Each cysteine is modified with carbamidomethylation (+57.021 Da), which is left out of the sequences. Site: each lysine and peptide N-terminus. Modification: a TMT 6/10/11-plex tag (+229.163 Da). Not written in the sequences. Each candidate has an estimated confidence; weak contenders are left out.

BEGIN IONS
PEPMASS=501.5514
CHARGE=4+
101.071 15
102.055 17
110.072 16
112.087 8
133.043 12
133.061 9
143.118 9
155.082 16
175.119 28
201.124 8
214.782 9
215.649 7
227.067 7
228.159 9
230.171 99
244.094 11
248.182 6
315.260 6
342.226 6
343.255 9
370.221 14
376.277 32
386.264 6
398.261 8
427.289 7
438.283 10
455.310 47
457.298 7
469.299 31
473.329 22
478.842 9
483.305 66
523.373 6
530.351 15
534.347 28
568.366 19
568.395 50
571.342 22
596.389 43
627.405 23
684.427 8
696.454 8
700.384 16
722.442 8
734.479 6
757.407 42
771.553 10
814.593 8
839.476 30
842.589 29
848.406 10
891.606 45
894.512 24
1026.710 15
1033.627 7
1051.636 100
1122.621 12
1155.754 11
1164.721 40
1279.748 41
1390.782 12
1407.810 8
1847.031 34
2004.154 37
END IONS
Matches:
- AVGRAPLAVMEGVFK (90%)
Matched intensity: 19% | Bond coverage: 5 of 14 | Source protein: Ubiquitin carboxyl-terminal hydrolase 31 (USP31, Q70CQ4) | Residues: 936-950
Peak identities:
376.277,y1
1390.782,y11
457.298,b3
684.427,b5
483.305,b8^2
102.055,imm. E
112.087,imm. R-NH3
230.171,whole tag

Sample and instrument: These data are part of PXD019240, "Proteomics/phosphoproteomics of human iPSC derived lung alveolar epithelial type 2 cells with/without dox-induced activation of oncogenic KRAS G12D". The specimen is from Homo sapiens. Sample details: strain: iPSC line with NKX2-1 GFP and SFTPC tdTomato reporters; material: iPSC-derived alveolar epithelial type 2 cells; genotype: doxycycline-inducible KRAS G12D in AAVS1; extract: whole proteome; tmt mix: doxycycline vs vehicle. The digest was prepared with trypsin. Measured on Q Exactive HF-X. Processing: isotope clusters collapsed and converted to charge 1; other peaks left as measured.